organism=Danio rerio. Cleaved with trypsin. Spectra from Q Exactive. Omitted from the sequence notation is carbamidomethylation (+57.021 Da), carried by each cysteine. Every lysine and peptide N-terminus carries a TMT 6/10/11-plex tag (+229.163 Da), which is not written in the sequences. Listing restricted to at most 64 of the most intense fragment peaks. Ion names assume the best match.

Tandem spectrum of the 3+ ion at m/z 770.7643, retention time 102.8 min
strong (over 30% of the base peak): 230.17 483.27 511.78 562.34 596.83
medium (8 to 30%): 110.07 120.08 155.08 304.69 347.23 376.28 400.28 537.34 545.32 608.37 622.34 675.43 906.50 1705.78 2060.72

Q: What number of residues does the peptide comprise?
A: The peptide has 18 residues.

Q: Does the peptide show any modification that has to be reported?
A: Yes, the following: deamidation on N7.

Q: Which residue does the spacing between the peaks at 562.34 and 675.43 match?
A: Gap of 113.09 observed, consistent with residue mass 113.08 for leucine or isoleucine (L/I).

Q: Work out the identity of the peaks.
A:
y1: 376.28
y3: 562.34
y4: 675.43
y6: 906.50
b2: 400.28
b3: 537.34
b4: 608.37
b4(2+): 304.69
b7(2+): 483.27
b8(2+): 511.78
b10(2+): 596.83
y3-NH3: 545.32
imm. H: 110.07
intact tag: 230.17

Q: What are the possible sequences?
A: VAHALEN[Deamidated]GLGVIACIGEK
Conf.: 0.95
Close rivals: nothing close

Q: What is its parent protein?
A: Triosephosphate isomerase B (tpi1b, Q90XG0), residues 113 to 130.